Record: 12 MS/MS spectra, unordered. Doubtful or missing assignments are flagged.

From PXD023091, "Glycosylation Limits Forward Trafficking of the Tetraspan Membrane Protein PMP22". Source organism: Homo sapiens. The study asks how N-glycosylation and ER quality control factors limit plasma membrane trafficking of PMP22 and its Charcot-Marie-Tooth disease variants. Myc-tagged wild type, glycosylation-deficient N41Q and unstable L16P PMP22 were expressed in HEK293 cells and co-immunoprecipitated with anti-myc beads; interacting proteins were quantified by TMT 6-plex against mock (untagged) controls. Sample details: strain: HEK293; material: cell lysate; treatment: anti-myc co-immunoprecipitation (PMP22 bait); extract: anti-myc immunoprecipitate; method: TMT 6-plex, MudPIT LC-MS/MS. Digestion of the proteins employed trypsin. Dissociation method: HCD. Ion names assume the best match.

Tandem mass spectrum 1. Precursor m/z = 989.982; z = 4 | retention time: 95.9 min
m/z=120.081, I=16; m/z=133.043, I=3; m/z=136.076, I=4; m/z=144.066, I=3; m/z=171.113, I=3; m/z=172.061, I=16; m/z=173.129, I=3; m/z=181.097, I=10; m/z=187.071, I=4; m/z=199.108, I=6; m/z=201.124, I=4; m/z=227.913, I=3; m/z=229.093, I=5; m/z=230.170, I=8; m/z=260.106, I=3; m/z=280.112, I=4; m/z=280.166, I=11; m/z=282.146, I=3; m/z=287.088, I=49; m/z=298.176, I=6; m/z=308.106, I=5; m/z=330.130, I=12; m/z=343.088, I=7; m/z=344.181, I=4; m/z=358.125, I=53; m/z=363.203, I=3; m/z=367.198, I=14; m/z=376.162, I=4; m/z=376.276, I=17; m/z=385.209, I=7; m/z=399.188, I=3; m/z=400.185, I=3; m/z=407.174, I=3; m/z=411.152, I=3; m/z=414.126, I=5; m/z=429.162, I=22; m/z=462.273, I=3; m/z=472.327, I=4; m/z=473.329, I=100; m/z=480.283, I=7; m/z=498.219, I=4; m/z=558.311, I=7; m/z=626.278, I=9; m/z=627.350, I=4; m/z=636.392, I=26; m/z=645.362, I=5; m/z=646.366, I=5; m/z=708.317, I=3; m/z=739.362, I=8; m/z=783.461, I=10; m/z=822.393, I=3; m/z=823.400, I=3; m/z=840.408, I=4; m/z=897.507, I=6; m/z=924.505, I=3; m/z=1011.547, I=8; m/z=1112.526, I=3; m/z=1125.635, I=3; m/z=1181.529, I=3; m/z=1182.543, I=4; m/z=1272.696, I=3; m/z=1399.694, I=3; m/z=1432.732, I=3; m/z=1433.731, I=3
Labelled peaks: 473.329 [y2], 376.276 [y1], 120.081 [immonium F], 230.170 [tag ion], 136.076 [immonium Y], 1182.543 [b10], 133.043 [immonium C(cam)]
Ranked matches:
1. (tmt)-MSGGVYGGDEVGALVFDIGSYTVRAGYAGEDC(cam)PK(tmt) selected as M+1, 0.60

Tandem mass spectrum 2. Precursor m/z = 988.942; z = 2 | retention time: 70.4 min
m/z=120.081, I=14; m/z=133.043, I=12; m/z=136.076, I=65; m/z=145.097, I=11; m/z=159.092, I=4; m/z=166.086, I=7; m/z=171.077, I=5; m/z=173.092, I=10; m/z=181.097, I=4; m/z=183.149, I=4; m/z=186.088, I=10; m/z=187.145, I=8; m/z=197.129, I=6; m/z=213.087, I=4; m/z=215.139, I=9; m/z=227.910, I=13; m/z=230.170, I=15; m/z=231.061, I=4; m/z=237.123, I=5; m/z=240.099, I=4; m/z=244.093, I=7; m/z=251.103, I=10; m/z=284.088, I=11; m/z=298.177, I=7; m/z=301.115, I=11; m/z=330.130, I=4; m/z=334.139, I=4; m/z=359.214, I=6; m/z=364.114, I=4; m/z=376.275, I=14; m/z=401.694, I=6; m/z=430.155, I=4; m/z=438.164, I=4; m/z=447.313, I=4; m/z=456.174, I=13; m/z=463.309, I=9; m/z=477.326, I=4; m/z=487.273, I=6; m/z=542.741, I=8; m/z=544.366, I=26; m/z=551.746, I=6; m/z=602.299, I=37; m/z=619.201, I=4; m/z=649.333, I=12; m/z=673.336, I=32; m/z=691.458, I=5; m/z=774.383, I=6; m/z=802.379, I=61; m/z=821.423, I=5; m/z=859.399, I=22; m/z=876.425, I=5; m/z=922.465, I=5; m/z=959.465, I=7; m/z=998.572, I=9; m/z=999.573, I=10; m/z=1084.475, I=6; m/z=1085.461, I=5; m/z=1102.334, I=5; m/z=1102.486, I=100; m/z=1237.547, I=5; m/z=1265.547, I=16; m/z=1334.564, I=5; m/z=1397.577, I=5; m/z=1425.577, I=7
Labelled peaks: no ion series assigned
Ranked matches: not identified

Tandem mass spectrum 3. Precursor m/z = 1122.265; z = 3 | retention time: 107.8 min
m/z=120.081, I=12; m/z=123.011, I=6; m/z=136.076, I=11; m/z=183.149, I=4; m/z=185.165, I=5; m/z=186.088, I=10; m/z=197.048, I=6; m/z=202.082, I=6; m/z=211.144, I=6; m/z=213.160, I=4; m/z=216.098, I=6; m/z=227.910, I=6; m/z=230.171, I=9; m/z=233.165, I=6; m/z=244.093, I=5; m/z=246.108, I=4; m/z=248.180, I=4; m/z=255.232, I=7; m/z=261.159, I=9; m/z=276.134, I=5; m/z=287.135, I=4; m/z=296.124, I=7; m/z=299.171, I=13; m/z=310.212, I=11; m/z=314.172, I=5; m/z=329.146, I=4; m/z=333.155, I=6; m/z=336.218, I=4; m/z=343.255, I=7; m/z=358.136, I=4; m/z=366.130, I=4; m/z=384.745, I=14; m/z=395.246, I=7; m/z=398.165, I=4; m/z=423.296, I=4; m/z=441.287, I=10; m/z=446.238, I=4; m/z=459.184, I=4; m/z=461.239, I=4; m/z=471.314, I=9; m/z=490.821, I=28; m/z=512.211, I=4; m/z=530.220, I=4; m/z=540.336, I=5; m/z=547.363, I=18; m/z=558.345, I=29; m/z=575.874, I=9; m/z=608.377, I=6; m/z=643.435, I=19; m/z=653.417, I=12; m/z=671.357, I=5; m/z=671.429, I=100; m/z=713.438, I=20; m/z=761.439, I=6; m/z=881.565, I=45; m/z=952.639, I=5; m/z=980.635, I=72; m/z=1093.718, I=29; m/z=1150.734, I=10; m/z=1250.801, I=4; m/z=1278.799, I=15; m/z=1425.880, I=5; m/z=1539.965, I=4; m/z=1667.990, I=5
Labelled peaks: 671.429 [b4], 980.635 [b7], 881.565 [b6], 1093.718 [b8], 558.345 [b3], 643.435 [a4], 1278.799 [b10], 299.171 [internal IGQ], 653.417 [b4-H2O], 120.081 [immonium F], 310.212 [internal PLV], 136.076 [immonium Y], 186.088 [internal GQ], 1150.734 [b9], 471.314 [b2], 261.159 [internal FL], 230.171 [tag ion], 296.124 [y2], 343.255 [b1], 333.155 [internal GQF], 608.377 [internal PLVIGQ], 233.165 [internal FL-CO], 202.082 [internal SN], 216.098 [internal QS], 211.144 [internal IP], 185.165 [internal LV-CO], 314.172 [internal LEA], 244.093 [internal DQ], 540.336 [b3-H2O], 952.639 [a7], 1667.990 [b13], 276.134 [internal QF], 446.238 [internal IGQF], 213.160 [internal LV], 183.149 [internal IP-CO], 461.239 [internal FLEA], 459.184 [internal DQNT], 358.136 [internal DQN], 287.135 [internal NTA], 423.296 [internal IPLV], 366.130 [y3-NH3], 246.108 [internal GST], 1250.801 [a10]
Ranked matches:
1. (tmt)-IQSIPLVIGQFLEAVDQNTAIVGSTTGSNY, 0.90
Matched intensity: 75% | Bond coverage: 11 of 29 | Stretches of unproven order: P5-L6, F11-E13, A14-S28, N29-Y30

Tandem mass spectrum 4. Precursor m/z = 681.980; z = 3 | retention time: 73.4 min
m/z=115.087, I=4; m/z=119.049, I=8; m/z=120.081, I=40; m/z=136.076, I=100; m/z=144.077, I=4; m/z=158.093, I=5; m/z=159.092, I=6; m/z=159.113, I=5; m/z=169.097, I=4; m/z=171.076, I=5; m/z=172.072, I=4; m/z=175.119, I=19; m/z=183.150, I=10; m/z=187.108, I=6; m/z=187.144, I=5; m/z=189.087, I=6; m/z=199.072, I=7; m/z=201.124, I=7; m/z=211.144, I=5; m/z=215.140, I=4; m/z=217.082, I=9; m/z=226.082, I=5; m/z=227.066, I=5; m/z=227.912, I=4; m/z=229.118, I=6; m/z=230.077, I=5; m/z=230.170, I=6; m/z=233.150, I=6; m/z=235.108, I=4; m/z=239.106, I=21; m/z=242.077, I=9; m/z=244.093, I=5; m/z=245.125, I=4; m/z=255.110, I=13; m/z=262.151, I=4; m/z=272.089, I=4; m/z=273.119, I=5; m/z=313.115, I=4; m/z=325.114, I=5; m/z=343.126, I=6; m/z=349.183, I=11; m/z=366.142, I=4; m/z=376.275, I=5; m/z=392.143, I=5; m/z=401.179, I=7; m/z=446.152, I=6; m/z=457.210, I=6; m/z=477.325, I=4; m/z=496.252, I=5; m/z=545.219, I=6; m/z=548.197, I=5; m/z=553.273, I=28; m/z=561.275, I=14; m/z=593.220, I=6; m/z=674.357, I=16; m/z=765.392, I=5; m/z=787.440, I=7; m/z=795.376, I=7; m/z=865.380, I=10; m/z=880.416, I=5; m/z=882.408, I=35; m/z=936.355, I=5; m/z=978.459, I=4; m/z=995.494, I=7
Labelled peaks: 120.081 [immonium F], 882.408 [y8], 553.273 [y5], 175.119 [y1], 349.183 [y3], 865.380 [y8-NH3], 795.376 [y7], 995.494 [y9], 187.108 [b2], 446.152 [internal SEND], 545.219 [b5], 159.113 [a2], 936.355 [b8], 158.093 [y1-NH3], 496.252 [y4], 392.143 [internal DFE], 245.125 [y2-NH3], 169.097 [b2-H2O], 978.459 [y9-NH3], 262.151 [y2]
Ranked matches:
1. VSENDFEDLLSNQGFSSR, 0.99
Matched intensity: 36% | Bond coverage: 11 of 17 | Stretches of unproven order: V1-S2, E3-D5, F6-D8, N12-Q13

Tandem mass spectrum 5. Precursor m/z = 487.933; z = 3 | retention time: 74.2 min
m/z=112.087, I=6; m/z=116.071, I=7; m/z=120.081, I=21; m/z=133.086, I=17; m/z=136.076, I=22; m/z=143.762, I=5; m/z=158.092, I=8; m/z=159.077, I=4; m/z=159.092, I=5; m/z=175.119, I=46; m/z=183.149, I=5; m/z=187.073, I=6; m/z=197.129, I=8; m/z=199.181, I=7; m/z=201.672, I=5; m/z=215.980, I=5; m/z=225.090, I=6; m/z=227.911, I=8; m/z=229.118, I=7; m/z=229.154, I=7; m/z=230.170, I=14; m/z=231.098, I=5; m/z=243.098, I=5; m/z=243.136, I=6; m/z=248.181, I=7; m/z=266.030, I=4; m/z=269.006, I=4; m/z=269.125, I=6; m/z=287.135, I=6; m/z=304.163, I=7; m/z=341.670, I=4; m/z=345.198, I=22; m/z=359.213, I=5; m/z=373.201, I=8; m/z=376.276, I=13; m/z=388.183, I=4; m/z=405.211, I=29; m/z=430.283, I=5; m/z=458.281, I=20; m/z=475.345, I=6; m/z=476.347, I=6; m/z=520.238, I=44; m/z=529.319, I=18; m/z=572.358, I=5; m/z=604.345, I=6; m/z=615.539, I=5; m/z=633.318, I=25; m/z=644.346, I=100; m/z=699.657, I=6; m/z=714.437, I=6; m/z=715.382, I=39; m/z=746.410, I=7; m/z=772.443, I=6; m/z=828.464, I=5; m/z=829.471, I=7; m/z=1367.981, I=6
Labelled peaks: 644.346 [b4], 175.119 [y1], 520.238 [y4], 715.382 [b5], 405.211 [y3], 633.318 [y5], 345.198 [b1], 458.281 [b2], 529.319 [b3], 230.170 [tag ion], 158.092 [y1-NH3], 229.118 [internal LD], 304.163 [y2], 829.471 [b6+i], 746.410 [y6], 187.073 [internal AD], 112.087 [immonium R-NH3], 287.135 [y2-NH3], 231.098 [internal TE], 828.464 [b6], 430.283 [a2], 388.183 [y3-NH3], 159.077 [internal AD-CO]
Ranked matches:
1. (tmt)-DLADALLDTER selected as M+1, 0.99
Matched intensity: 64% | Bond coverage: 10 of 10 | Stretches of unproven order: none

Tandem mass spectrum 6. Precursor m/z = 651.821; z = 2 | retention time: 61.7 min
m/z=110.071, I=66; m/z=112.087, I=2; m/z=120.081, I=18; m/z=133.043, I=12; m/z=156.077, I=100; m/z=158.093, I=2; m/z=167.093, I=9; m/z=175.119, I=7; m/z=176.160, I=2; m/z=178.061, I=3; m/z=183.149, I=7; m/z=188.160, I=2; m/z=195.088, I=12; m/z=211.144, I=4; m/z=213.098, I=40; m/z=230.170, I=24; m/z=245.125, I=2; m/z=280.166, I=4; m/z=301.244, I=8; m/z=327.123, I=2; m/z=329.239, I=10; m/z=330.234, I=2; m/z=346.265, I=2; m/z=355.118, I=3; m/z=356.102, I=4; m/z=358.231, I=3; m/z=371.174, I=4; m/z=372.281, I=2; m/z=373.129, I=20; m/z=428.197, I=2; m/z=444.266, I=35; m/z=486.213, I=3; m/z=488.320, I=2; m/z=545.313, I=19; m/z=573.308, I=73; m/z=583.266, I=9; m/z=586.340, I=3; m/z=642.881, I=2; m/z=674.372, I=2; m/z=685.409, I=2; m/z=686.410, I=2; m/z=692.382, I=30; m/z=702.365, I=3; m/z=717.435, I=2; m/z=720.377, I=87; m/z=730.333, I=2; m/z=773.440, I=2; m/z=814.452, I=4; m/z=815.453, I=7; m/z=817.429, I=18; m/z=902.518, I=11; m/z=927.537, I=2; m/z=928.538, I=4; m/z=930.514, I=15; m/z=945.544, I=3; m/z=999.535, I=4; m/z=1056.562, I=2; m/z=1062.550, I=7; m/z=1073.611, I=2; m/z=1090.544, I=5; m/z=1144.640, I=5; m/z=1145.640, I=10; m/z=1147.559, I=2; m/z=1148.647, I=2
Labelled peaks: 156.077 [y1], 720.377 [b4], 573.308 [b3], 110.071 [immonium H], 213.098 [y2], 444.266 [b2], 692.382 [a4], 230.170 [tag ion], 373.129 [y3], 545.313 [a3], 817.429 [b5], 120.081 [immonium F], 930.514 [b6], 133.043 [immonium C(cam)], 195.088 [y2-H2O], 902.518 [a6], 329.239 [b1], 583.266 [y5], 301.244 [a1], 183.149 [internal PL-CO], 1062.550 [a7], 1090.544 [b7], 211.144 [internal PL], 371.174 [internal PLC(cam)], 486.213 [y4], 702.365 [b4-H2O], 355.118 [y3-H2O], 1147.559 [b8], 428.197 [internal PLC(cam)G], 730.333 [y6]
Ranked matches:
1. (tmt)-VDEFPLC(cam)GH, 0.99
Matched intensity: 86% | Bond coverage: 8 of 8 | Stretches of unproven order: none

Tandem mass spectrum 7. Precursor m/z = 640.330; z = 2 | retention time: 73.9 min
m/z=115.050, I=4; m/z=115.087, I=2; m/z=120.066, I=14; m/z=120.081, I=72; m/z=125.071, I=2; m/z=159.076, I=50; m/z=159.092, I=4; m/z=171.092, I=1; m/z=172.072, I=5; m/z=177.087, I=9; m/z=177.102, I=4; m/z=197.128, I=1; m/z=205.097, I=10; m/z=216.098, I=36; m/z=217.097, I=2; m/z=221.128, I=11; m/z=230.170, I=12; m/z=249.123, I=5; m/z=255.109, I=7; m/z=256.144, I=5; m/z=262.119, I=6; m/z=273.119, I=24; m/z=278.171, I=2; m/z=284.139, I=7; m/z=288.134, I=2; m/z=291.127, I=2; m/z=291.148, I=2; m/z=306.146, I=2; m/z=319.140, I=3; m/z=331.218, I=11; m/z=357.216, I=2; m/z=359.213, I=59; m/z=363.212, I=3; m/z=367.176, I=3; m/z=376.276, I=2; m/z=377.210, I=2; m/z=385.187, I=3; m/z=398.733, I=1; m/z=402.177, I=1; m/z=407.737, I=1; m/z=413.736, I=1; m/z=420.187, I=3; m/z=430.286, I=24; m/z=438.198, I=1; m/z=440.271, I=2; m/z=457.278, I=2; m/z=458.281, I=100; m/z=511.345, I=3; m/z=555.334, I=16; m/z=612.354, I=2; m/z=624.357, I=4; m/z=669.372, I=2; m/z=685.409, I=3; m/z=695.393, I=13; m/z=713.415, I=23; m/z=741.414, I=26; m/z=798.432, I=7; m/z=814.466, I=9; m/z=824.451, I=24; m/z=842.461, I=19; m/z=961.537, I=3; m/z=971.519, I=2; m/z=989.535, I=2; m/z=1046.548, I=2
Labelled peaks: 458.281 [b2], 120.081 [immonium F], 359.213 [b1], 159.076 [y2-H2O], 216.098 [y3-H2O], 741.414 [b4], 430.286 [a2], 273.119 [y4-H2O], 824.451 [b5-H2O], 713.415 [a4], 842.461 [b5], 555.334 [b3], 120.066 [y1], 230.170 [tag ion], 221.128 [internal TF-CO], 331.218 [a1], 205.097 [internal FG], 177.087 [y2], 814.466 [a5], 284.139 [internal PW], 262.119 [internal FGG], 172.072 [internal GGG], 256.144 [internal PW-CO], 249.123 [internal TF], 115.050 [internal GG], 159.092 [immonium W], 177.102 [internal FG-CO], 385.187 [internal PWT], 420.187 [y5-H2O], 319.140 [internal FGGG], 367.176 [internal PWT-H2O], 961.537 [a6], 306.146 [internal TFG], 440.271 [b2-H2O], 989.535 [b6], 971.519 [b6-H2O], 1046.548 [b7], 288.134 [internal WT], 291.127 [y4], 438.198 [y5], 197.128 [internal VP]
Ranked matches:
1. (tmt)-EVPWTFGGGT, 0.99
Matched intensity: 90% | Bond coverage: 9 of 9 | Stretches of unproven order: none

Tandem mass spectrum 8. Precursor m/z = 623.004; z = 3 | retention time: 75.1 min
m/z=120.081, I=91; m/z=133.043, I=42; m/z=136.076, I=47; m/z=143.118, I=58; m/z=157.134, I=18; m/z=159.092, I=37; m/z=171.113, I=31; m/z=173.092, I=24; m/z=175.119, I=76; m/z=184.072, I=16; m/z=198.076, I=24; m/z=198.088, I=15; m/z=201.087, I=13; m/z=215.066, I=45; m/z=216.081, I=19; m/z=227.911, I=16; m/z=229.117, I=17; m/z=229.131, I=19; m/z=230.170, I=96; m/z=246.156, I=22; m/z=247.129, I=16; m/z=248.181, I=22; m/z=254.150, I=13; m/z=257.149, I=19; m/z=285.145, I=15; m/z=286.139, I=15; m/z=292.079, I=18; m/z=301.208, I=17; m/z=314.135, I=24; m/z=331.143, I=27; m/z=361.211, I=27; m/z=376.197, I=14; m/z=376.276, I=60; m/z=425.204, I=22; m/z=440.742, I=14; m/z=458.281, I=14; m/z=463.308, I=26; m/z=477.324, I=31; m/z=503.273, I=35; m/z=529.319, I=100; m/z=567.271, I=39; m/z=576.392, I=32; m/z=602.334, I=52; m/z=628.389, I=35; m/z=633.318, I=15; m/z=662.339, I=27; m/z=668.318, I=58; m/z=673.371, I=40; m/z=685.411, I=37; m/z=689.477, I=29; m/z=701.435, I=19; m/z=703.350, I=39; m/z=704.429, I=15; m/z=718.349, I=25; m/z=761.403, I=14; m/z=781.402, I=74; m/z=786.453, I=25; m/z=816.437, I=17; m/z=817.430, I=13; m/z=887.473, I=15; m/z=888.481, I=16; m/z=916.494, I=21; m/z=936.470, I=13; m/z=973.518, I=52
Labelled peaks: 529.319 [b3], 230.170 [tag ion], 120.081 [immonium F], 175.119 [y1], 781.402 [y7], 668.318 [y6], 973.518 [b9], 567.271 [y5], 685.411 [b5], 628.389 [b4], 718.349 [y15-H2O(2+)], 246.156 [y2], 916.494 [b8], 229.131 [y2-NH3], 301.208 [b1], 376.197 [y3-NH3]
Ranked matches:
1. (tmt)-ALDVGSGSGILTACFAR, 0.99
Matched intensity: 39% | Bond coverage: 11 of 16 | Stretches of unproven order: L2-D3, S6-S8, A13-F15

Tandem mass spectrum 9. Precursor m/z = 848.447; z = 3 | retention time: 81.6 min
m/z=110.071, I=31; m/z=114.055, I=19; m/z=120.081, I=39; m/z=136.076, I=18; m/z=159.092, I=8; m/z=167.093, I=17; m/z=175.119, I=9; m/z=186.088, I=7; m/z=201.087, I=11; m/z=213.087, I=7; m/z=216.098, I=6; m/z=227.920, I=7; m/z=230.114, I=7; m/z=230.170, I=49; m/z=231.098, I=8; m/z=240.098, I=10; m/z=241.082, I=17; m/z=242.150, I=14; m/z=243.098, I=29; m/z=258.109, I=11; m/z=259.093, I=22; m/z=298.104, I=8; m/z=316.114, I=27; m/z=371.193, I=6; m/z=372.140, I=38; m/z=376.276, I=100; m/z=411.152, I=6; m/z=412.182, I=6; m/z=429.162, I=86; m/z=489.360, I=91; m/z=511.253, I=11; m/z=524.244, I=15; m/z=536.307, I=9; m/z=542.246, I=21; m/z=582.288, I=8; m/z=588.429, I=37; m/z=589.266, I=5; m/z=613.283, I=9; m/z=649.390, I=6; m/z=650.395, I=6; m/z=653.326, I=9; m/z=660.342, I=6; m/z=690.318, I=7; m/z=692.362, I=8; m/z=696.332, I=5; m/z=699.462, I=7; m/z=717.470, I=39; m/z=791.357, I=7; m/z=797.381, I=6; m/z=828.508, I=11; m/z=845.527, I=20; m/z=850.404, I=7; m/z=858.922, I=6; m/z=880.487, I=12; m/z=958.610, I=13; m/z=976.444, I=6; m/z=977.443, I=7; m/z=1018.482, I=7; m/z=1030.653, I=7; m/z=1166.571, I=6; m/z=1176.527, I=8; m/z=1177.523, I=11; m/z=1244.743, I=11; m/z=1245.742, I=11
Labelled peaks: 376.276 [y1], 230.170 [tag ion], 120.081 [immonium F], 1177.523 [b9+i], 536.307 [y2], 1176.527 [b9], 690.318 [b4], 791.357 [b5], 977.443 [b7+i], 650.395 [y3+i], 976.444 [b7], 649.390 [y3]
Ranked matches:
1. (tmt)-EESDTGQAEFLLLTELC(cam)K(tmt) selected as M+2, 0.70

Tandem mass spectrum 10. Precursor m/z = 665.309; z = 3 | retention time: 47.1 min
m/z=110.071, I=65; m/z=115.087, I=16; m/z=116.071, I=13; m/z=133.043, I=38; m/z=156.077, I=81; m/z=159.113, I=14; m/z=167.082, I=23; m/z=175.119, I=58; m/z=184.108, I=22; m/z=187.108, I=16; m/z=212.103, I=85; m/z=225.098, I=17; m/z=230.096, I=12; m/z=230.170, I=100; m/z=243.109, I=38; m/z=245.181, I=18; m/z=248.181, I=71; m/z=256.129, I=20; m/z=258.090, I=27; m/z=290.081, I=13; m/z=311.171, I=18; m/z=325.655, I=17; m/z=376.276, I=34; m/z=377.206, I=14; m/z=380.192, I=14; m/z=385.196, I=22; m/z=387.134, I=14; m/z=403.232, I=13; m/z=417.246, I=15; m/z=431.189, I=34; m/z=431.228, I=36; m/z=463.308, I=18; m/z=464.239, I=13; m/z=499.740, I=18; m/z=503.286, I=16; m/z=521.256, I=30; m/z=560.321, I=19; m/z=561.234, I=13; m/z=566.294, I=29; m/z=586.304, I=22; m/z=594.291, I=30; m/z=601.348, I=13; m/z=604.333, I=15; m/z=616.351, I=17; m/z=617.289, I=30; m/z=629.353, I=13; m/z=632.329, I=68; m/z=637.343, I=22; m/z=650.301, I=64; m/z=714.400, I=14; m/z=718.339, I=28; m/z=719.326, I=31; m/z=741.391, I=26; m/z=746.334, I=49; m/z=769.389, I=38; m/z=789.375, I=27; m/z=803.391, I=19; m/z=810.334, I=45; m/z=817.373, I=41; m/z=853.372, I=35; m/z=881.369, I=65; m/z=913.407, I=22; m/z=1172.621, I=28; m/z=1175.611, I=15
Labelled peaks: 230.170 [tag ion], 156.077 [y1], 881.369 [b6], 110.071 [immonium H], 650.301 [b4], 746.334 [b5-CH4SO], 810.334 [b5], 817.373 [b6-CH4SO], 133.043 [immonium C(cam)], 243.109 [y2], 853.372 [a6], 431.189 [y4], 617.289 [y6], 521.256 [b3], 586.304 [b4-CH4SO], 803.391 [y8], 311.171 [internal PNV], 225.098 [y2-H2O], 377.206 [b1], 464.239 [b2]
Ranked matches:
1. (tmt)-M(ox)SGEC(cam)APNVSVSVSTSH, 0.99
Matched intensity: 43% | Bond coverage: 11 of 16 | Stretches of unproven order: P7-V9, S10-V11, S12-V13, S14-T15

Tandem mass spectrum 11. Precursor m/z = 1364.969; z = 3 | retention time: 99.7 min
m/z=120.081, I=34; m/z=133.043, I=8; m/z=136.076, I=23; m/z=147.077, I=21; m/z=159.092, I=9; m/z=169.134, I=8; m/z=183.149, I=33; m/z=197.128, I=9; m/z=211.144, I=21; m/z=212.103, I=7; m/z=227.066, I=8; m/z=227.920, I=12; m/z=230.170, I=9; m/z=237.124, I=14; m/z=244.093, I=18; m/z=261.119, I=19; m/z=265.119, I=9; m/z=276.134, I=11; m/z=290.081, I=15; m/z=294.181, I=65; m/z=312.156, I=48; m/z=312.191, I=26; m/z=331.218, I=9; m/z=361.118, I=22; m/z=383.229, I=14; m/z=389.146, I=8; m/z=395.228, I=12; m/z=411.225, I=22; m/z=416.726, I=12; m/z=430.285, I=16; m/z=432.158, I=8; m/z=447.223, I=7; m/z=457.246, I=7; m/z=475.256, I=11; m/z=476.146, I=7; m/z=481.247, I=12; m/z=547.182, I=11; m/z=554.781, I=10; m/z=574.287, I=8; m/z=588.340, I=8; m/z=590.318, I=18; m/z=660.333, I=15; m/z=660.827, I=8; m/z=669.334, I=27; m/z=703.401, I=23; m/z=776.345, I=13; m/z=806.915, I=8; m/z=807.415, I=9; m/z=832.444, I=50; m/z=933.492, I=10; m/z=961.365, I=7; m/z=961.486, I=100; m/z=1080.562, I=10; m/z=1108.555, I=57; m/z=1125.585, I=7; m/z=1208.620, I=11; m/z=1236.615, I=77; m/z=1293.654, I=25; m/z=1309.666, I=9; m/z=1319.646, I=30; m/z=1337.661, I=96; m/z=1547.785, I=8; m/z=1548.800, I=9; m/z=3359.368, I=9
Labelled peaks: 961.486 [b6], 1337.661 [b9], 1236.615 [b8], 294.181 [internal TPI-H2O], 1108.555 [b7], 832.444 [b5], 312.156 [internal PVD], 120.081 [immonium F], 183.149 [internal PI-CO], 1319.646 [b9-H2O], 312.191 [internal TPI], 703.401 [b4], 136.076 [immonium Y], 411.225 [internal PVDV], 361.118 [internal AC(cam)E], 211.144 [internal PI], 147.077 [y1], 261.119 [y2], 244.093 [y2-NH3], 590.318 [b3], 430.285 [b2], 290.081 [internal C(cam)E], 237.124 [internal TY-CO], 475.256 [internal PITY], 276.134 [internal FQ], 1208.620 [a8], 933.492 [a6], 1080.562 [a7], 1309.666 [a9], 1548.800 [b11+i], 265.119 [internal TY], 331.218 [b1], 230.170 [tag ion], 159.092 [immonium W], 197.128 [internal PV], 588.340 [internal PITYL], 432.158 [internal AC(cam)EA], 133.043 [immonium C(cam)], 169.134 [internal PV-CO], 1547.785 [b11], 389.146 [internal SDW], 574.287 [internal PVDVY], 476.146 [internal DAC(cam)E]
Ranked matches:
1. (tmt)-TVC(cam)LEEFQTPITYLSEPVDVYSDWIDAC(cam)EAANQ, 0.90
Matched intensity: 81% | Bond coverage: 12 of 32 | Stretches of unproven order: P10-I11, T12-A31

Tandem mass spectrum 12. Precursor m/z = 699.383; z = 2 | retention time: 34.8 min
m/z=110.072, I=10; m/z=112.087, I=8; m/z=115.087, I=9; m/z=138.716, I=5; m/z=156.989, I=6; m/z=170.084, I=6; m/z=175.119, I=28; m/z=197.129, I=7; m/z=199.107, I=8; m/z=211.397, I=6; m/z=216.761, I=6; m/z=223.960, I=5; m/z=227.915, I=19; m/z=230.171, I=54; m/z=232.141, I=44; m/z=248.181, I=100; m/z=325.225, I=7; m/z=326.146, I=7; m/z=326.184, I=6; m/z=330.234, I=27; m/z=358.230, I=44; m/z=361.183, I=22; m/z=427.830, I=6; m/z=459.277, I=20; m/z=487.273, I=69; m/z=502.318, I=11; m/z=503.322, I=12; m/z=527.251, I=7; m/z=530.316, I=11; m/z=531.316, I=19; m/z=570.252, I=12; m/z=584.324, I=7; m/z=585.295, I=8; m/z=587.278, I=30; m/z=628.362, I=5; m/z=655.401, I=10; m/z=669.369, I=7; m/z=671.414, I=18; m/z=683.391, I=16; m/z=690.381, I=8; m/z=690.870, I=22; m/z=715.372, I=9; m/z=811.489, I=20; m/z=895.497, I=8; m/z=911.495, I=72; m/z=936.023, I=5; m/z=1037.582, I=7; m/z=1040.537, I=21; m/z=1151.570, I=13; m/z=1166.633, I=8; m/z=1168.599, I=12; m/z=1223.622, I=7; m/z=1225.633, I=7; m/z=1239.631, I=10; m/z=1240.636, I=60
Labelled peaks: 230.171 [tag ion], 232.141 [y2], 587.278 [y5], 175.119 [y1], 690.870 [precursor-NH3(2+)], 361.183 [y3], 811.489 [b5], 570.252 [y5-NH3], 1166.633 [b8], 112.087 [immonium R-NH3], 690.381 [precursor-H2O(2+)], 1037.582 [b7]
Ranked matches:
1. QEPVK(tmt)PEEGR, 0.55